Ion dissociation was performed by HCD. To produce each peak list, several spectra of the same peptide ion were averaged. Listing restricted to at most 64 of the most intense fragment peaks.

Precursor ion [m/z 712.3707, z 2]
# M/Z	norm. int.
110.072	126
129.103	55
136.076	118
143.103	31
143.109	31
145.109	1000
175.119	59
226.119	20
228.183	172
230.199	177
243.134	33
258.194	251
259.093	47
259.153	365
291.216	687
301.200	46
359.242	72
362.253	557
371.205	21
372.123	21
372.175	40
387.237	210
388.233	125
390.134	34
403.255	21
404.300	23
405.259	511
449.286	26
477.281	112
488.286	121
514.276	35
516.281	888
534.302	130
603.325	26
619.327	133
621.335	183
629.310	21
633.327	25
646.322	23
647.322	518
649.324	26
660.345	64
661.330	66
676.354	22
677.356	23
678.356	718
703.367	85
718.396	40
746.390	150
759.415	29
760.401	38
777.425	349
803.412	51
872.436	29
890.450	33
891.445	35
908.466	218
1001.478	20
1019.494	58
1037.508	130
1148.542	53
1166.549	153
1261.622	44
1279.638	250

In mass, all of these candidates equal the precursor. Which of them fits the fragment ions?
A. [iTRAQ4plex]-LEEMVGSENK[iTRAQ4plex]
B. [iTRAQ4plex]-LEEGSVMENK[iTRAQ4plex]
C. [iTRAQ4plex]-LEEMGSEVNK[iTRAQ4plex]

A ([iTRAQ4plex]-LEEMVGSENK[iTRAQ4plex]).

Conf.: 99%
Ion assignments: 145.109 -> cleaved tag | 230.199 -> a1 | 258.194 -> b1 | 259.093 -> int. EE | 291.216 -> y1 | 359.242 -> a2 | 372.123 -> int. EEM-H2O | 387.237 -> b2 | 388.233 -> y2-NH3 | 390.134 -> int. EEM | 405.259 -> y2 | 488.286 -> a3 | 516.281 -> b3 | 534.302 -> y3 | 603.325 -> y4-H2O | 619.327 -> a4 | 621.335 -> y4 | 629.310 -> b4-H2O | 647.322 -> b4 | 660.345 -> y5-H2O | 661.330 -> y5-NH3 | 678.356 -> y5 | 703.367 -> p-H2O 2+ | 718.396 -> a5 | 746.390 -> b5 | 759.415 -> y6-H2O | 760.401 -> y6-NH3 | 777.425 -> y6 | 803.412 -> b6 | 872.436 -> b7-H2O | 890.450 -> b7 | 891.445 -> y7-NH3 | 908.466 -> y7 | 1001.478 -> b8-H2O | 1019.494 -> b8 | 1037.508 -> y8 | 1148.542 -> y9-H2O | 1166.549 -> y9